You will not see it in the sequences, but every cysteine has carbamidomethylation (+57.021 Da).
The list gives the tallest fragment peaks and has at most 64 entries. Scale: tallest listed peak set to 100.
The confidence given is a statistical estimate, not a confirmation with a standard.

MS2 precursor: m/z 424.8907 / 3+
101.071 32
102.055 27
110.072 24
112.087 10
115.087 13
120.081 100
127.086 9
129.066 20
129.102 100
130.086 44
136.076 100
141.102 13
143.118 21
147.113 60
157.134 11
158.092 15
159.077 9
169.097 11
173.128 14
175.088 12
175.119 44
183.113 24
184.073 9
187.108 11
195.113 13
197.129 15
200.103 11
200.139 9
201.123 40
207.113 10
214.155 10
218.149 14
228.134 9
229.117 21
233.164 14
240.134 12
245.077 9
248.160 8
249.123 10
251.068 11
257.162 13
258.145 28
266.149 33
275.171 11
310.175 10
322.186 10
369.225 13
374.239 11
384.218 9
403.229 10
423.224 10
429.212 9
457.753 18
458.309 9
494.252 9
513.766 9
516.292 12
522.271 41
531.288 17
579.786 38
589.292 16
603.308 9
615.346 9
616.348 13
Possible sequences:
* IDPPAYNQVQK - almost certain
Modified residues: none; Elemental formula: C57H89N15O18; Monoisotopic mass: 1271.6510 Da; Precursor mass error: -0.6 ppm; Intensity explained: 39%; Bonds covered: 5 of 10; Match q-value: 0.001; Source protein: Uncharacterized protein (D9Q98_001857, A0A9D4TVD8); Position in protein: 91-101; Observed mass: 1271.650 Da
Interpreted peaks:
  101.071 Q immonium
  129.102 y1-18
  130.086 y1-17
  136.076 Y immonium
  147.113 y1
  201.123 a2
  229.117 b2
  257.162 y2-18
  258.145 y2-17
  266.149 int. PPA
  275.171 y2
  374.239 y3
  423.224 b4
  429.212 int. PPAY

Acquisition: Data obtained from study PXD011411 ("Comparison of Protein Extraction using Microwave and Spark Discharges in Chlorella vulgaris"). The sample was prepared from Chlorella vulgaris. Pellets bead-homogenised in TRIS/NaCl/TCEP buffer with CHAPS rinse; acetone precipitation, TCEP reduction, iodoacetamide alkylation, trypsin digestion, C18 stage-tip desalting; nano-LC reversed-phase C18 245 min gradient on Q Exactive, DDA Top10 HCD, label-free. The sample: material: whole cells; treatment: spark discharge; extract: pellet; time: directly processed. The enzyme used for digestion was trypsin. Fragmentation was carried out by HCD, with Q Exactive as the instrument.